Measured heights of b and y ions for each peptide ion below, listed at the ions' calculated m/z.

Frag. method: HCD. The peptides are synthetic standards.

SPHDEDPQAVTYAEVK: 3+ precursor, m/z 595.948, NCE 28
[
147.11  4 = y1
185.09  1 = b2
246.18  14 = y2
322.15  1 = b3
341.13  4 = b6(2+)
355.69  4 = y6(2+)
375.22  4 = y3
389.65  16 = b7(2+)
405.22  5 = y7(2+)
437.18  1 = b4
446.26  14 = y4
453.68  48 = b8(2+)
489.20  43 = b9(2+)
538.74  4 = b10(2+)
553.30  10 = y10(2+)
566.22  5 = b5
589.26  3 = b11(2+)
609.32  32 = y5
681.25  59 = b6
710.37  100 = y6
778.30  7 = b7
809.44  52 = y7
880.48  54 = y8
906.36  17 = b8
977.40  30 = b9
1008.54  3 = y9
1076.46  3 = b10
]

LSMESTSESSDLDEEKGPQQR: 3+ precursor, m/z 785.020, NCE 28
[
175.12  19 = y1
201.12  17 = b2
461.21  7 = b4
528.29  5 = y4
585.31  26 = y5
600.30  5 = y10(2+)
701.33  9 = y12(2+)
744.85  26 = y13(2+)
809.37  20 = y14(2+)
852.89  50 = y15(2+)
903.41  52 = y16(2+)
946.93  100 = y17(2+)
971.49  8 = y8
1011.45  71 = y18(2+)
1076.97  36 = y19(2+)
1120.48  27 = y20(2+)
]

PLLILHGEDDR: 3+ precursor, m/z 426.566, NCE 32
[
175.12  57 = y1
211.14  31 = b2
290.15  56 = y2
324.23  21 = b3
364.65  74 = y6(2+)
405.17  7 = y3
421.19  30 = y7(2+)
437.31  11 = b4
477.74  19 = y8(2+)
534.28  22 = y9(2+)
590.82  16 = y10(2+)
591.24  100 = y5
728.30  69 = y6
841.38  45 = y7
954.46  15 = y8
]

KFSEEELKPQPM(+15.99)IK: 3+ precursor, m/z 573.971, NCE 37
[
147.11  24 = y1
260.20  13 = y2
276.17  10 = b2
363.20  3 = b3
365.20  11 = y6(2+)
407.23  4 = y3
429.25  4 = y7(2+)
492.25  5 = b4
504.29  100 = y4
544.78  1 = b9(2+)
608.81  5 = b10(2+)
621.29  6 = b5
632.34  3 = y5
679.36  1 = y11(2+)
722.87  6 = y12(2+)
729.40  56 = y6
750.33  13 = b6
787.40  1 = b13(2+)
796.41  5 = y13(2+)
857.49  10 = y7
863.41  11 = b7
970.58  4 = y8
991.51  2 = b8
1099.62  2 = y9
1228.66  2 = y10
]

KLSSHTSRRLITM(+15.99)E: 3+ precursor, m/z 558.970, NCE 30
[
148.06  8 = y1
242.19  4 = b2
295.10  1 = y2
329.22  1 = b3
396.14  1 = y3
449.25  1 = b8(2+)
511.28  1 = y8(2+)
561.80  1 = y9(2+)
583.84  1 = b10(2+)
622.31  1 = y5
630.33  2 = y10(2+)
673.85  6 = y11(2+)
717.36  100 = y12(2+)
741.39  1 = b7
773.90  92 = y13(2+)
]

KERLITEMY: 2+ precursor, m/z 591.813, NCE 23
[
182.08  26 = y1
313.12  28 = y2
371.23  1 = b6(2+)
414.25  1 = b3
435.76  24 = b7(2+)
442.16  2 = y3
501.28  100 = b8(2+)
543.21  5 = y4
640.41  17 = b5
741.46  6 = b6
870.50  45 = b7
925.48  5 = y7
1001.54  29 = b8
1054.52  10 = y8
]

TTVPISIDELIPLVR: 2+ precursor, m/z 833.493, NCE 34
[
175.12  67 = y1
203.10  22 = b2
274.19  5 = y2
302.17  6 = b3
399.22  4 = b4
484.32  78 = y4
597.41  18 = y5
634.38  5 = y11(2+)
682.91  78 = y12(2+)
710.49  18 = y6
732.45  15 = y13(2+)
839.53  40 = y7
954.56  100 = y8
1067.65  50 = y9
1154.68  92 = y10
1267.76  19 = y11
1364.81  92 = y12
1463.88  5 = y13
]

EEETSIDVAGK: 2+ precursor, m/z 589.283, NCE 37
[
147.11  17 = y1
204.13  64 = y2
259.09  26 = b2
275.17  100 = y3
374.24  49 = y4
388.14  3 = b3
395.72  1 = y8(2+)
489.27  68 = y5
602.35  32 = y6
689.38  46 = y7
790.43  28 = y8
919.47  12 = y9
1048.52  1 = y10
]

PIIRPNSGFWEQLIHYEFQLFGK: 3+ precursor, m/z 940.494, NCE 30
[
147.11  38 = y1
204.13  100 = y2
211.14  21 = b2
351.20  87 = y3
464.29  34 = y4
480.33  16 = b4
584.79  77 = y9(2+)
592.35  12 = y5
641.33  20 = y10(2+)
649.34  43 = b11(2+)
713.37  87 = b12(2+)
739.41  20 = y6
761.91  18 = y12(2+)
769.91  57 = b13(2+)
826.43  18 = y13(2+)
826.45  18 = b14(2+)
868.46  34 = y7
894.98  39 = b15(2+)
919.47  38 = y14(2+)
982.55  60 = b9
1031.52  53 = y8
1041.03  50 = b17(2+)
1168.58  97 = y9
1170.58  44 = y19(2+)
1178.60  59 = b19(2+)
1235.14  44 = b20(2+)
1281.66  40 = y10
1297.67  32 = b11
1425.73  22 = b12
1538.81  28 = b13
1651.90  41 = b14
]